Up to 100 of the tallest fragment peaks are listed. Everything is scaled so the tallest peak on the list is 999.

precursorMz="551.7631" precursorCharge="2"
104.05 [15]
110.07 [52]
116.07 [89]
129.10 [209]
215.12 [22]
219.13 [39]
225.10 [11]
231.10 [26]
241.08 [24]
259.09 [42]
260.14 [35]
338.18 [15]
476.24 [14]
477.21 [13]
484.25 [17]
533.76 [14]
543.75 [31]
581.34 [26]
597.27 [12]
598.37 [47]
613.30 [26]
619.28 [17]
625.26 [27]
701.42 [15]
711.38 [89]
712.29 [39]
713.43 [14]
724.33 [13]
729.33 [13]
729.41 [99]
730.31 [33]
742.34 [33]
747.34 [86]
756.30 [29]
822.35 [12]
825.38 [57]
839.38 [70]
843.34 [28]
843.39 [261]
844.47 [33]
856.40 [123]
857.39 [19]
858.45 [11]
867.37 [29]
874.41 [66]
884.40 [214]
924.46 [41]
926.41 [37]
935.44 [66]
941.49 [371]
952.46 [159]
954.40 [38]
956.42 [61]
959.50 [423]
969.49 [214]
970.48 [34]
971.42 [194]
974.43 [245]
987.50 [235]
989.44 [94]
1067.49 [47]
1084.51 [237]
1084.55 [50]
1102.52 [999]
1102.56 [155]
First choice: KMTEEQHSL, 0.99
Error: -0.7 ppm | Share of listed intensity explained: 44% | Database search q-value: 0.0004 | Protein: Intraflagellar transport protein 74 homolog (IFT74, Q96LB3) | Organism: Homo sapiens | Observed mass: 1101.512 Da
Annotated peaks:
104.05 immonium M
110.07 immonium H
219.13 y2
260.14 b2
338.18 y3-18
477.21 b8-18^2+
484.25 y4
613.30 y5
619.28 b5
724.33 y6-18
729.33 b6-18
730.31 b6-17
742.34 y6
747.34 b6
825.38 y7-18
843.39 y7
856.40 a7
867.37 b7-17
884.40 b7
954.40 b8-17
956.42 y8-18
971.42 b8
974.43 y8
1102.52 precursor
Likely interfering peptide: EEMKKNNIP [z=2] - y1 116.07, b2 259.09, y6 713.43, y7 844.47, b7 874.41, b8 987.50

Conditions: The sample comes from Homo sapiens. No digest: the peptides were measured without adding a protease. These spectra were measured on Orbitrap Fusion Lumos.